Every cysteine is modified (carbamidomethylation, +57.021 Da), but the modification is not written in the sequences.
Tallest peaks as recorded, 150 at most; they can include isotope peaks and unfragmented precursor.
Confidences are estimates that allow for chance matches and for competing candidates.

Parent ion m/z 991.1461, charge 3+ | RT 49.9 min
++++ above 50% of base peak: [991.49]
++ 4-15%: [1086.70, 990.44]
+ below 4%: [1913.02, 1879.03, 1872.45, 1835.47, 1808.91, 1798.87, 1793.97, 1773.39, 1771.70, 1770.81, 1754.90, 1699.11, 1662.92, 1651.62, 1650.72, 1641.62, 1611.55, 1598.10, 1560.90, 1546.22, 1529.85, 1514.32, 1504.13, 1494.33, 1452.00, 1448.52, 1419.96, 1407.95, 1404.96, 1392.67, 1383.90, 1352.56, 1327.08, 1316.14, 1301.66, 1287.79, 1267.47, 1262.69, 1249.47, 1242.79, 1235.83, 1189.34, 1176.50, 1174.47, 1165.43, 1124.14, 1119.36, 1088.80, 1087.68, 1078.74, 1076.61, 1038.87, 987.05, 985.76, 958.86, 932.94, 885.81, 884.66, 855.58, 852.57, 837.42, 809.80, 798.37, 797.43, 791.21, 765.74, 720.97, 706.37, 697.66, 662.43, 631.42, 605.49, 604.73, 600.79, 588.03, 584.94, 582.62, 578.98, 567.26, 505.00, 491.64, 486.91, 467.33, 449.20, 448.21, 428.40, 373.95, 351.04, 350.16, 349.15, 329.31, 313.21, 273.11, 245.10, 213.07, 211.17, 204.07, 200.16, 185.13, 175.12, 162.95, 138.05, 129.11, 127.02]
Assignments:
175.12  y1
329.31  y6^2+
486.91  y9^2+
600.79  y11^2+
791.21  y15^2+
855.58  y16^2+
1176.50  y23^2+
245.10  b5^2+
1076.61  b11
1262.69  b13
1771.70  b18
129.11  a1
Ranking:
#1 RSSSAMASANLADEPAPDVEAEDGRLGVR | 90%
Molecular formula: C120H199N39O47S; Monoisotopic mass: 2970.4101 Da; Explained intensity: 6%; Backbone bonds with an ion: 9 of 28; Protein: Caskin-1 (Caskin1, Q6P9K8); Position in protein: 954-982; Protein's organism: Mus musculus; Neutral mass: 2970.416 Da; Residues the ladder does not order: R1-A5, A7-L11, A12-D13, P15-D18, V19-E20, A21-D23, G24-V28

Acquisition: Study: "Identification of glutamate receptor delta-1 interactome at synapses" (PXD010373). The sample comes from Mus musculus. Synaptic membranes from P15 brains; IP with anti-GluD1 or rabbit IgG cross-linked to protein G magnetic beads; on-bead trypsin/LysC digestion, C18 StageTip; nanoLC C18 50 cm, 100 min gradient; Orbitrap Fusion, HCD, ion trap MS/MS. Sample conditions: strain: Swiss; material: brain synaptic membrane fraction; time: postnatal day 15; extract: immunoprecipitation, on-bead tryptic digest. The sample was digested using trypsin. Acquisition: HCD on Orbitrap Fusion Lumos. Fragments were measured at unit resolution, so match them within 0.5 m/z.